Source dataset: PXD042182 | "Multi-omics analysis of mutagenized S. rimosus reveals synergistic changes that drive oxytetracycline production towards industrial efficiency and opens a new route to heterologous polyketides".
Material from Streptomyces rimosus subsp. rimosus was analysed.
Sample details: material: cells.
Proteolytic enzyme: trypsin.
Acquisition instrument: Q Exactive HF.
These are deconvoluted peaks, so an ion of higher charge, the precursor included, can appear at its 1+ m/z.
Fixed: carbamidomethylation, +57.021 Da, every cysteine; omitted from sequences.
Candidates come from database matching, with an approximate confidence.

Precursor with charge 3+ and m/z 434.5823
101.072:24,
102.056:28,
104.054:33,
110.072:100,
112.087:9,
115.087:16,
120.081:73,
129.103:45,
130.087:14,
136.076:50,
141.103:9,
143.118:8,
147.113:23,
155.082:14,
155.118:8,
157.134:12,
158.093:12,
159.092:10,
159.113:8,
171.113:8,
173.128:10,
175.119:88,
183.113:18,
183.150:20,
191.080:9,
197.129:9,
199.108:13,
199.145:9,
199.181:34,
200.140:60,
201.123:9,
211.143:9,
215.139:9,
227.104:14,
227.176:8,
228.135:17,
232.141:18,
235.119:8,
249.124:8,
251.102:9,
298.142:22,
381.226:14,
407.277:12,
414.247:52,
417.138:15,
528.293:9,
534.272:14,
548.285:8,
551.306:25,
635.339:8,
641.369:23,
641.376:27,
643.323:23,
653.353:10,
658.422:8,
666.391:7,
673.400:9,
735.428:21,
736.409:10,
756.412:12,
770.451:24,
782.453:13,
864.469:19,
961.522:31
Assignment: NLLPEALHPAAR (confidence 0.99)
Modifications: none; Monoisotopic mass: 1300.7252 Da; Precursor error: -0.1 ppm; Bonds covered: 7 of 11; Taxon: Streptomyces rimosus; Observed mass: 1300.725 Da
Annotated peaks: 175.12 y1 +R; 414.25 y4 +PAA; 551.31 y5 +H; 735.43 y7 +AL; 864.47 y8 +E; 961.52 y9 +P; 228.14 b2 +NL; 158.09 y1-NH3; 200.14 a2; 298.14 internal-PEA; 548.29 internal-PEALH; 102.06 imm(E); 110.07 imm(H); 112.09 imm(R-NH3)